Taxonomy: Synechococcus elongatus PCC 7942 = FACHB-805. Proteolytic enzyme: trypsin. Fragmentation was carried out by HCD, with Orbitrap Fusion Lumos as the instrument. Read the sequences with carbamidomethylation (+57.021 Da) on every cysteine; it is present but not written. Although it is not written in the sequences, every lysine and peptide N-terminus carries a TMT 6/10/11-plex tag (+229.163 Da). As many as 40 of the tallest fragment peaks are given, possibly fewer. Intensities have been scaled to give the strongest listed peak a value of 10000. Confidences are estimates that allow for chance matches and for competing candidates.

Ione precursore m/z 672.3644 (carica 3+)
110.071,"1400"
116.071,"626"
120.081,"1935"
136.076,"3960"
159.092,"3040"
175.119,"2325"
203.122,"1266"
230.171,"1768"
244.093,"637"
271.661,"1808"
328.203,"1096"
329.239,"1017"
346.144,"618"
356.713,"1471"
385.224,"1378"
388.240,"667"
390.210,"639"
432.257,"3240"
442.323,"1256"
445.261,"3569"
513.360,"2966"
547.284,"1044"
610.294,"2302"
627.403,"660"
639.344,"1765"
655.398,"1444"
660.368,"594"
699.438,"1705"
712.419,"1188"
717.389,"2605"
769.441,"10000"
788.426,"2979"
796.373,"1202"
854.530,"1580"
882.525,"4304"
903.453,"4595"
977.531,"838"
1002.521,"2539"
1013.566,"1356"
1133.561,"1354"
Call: SAGPLGGLMVDAGLDGTVR
Certainty: 99%
PTMs: only the fixed ones
Molecular formula: C83[13C]4H148N23[15N]O28S
Monoisotopic mass: 2014.0720 Da
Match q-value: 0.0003
From protein: 33 kDa chaperonin (hslO, Q31QS8)
Protein positions: 70-88
Organism: Synechococcus elongatus
Neutral mass: 2014.071 Da
Order taken from the database: S1-A2, P4-L5, G16-V18
Annotated peaks:
y1: 175.119
y4: 432.257
y5: 547.284
y6: 660.368
y7: 717.389
y8: 788.426
y9: 903.453
y10: 1002.521
y11: 1133.561
b2: 388.240
b3: 445.261
b5: 655.398
b6: 712.419
b7: 769.441
b8: 882.525
b9: 1013.566
a5: 627.403
a8: 854.530
int. DAG: 244.093
int. MVD: 346.144
intact tag: 230.171